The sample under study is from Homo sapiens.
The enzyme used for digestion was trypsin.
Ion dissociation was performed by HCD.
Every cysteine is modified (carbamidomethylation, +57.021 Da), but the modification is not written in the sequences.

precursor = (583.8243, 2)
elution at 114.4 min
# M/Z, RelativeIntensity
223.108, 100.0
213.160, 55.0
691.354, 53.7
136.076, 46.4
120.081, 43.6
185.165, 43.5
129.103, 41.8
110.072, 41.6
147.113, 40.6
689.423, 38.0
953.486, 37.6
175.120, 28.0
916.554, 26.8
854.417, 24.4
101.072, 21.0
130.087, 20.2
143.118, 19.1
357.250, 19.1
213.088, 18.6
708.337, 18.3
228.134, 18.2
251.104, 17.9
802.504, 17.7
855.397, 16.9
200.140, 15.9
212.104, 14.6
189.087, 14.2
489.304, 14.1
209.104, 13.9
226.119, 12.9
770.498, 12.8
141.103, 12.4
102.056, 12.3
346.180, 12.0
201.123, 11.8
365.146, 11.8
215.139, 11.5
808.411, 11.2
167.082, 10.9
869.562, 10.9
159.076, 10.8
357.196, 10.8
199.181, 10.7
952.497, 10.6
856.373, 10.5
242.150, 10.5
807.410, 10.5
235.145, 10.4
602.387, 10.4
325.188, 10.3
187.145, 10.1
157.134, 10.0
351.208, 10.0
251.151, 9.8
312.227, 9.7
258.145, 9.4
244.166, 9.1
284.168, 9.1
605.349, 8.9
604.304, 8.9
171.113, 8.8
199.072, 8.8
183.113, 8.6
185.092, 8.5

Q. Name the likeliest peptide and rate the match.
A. SYNLSLTLQK
How sure: 99%

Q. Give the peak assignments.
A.
ion	m/z
y1	147.113
y4	489.304
y5	602.387
y6	689.423
y7	802.504
y8	916.554
b2	251.104
b3	365.146
y1-H2O	129.103
y1-NH3	130.087
y2-NH3	258.145
a2	223.108
imm Q	101.072
imm Y	136.076

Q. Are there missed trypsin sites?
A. The peptide contains none.

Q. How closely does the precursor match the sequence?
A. Theoretical m/z 583.8244; mass error -0.2 ppm.

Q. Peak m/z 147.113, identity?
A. The peak at m/z 147.113 belongs to y1, i.e. the last residue (K), charge 1+.